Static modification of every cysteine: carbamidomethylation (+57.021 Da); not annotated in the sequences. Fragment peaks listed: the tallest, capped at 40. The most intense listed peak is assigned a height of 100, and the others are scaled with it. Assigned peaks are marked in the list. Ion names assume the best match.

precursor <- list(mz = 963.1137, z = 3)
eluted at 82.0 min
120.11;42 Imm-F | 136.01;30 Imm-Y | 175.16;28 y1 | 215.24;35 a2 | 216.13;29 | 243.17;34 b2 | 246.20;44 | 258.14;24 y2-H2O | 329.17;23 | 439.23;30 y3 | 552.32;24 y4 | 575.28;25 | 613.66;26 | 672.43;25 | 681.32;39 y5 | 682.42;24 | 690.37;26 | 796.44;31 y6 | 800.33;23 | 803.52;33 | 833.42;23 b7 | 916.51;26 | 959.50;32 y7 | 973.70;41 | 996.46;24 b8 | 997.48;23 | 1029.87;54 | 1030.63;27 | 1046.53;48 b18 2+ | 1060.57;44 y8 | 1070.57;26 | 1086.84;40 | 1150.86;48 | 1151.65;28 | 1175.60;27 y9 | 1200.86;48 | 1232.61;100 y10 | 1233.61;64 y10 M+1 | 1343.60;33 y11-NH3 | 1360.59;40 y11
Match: LEQEFGEYFTALVQGDTYDEIYTR (confidence 0.99)
Chemical formula: C131H187N29O45
Calculated mass: 2886.3236 Da
Error: -1.5 ppm
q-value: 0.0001
Neutral mass: 2886.319 Da

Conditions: The sample is from Exaiptasia diaphana. Host fraction separated from symbionts by centrifugation, freeze-dried; proteins from metabolite-extraction pellet by filter-aided prep (SDC, reduction, alkylation, trypsin), C18 desalting; nanoLC C18 gradient, Orbitrap Fusion Lumos DDA top-20 HCD, ion-trap MS2. Experimental condition: material: host tissue fraction (symbionts removed). The sample was digested using trypsin. Setup: Orbitrap Fusion Lumos, HCD. Low-resolution MS/MS; allow 0.5 m/z on fragment masses.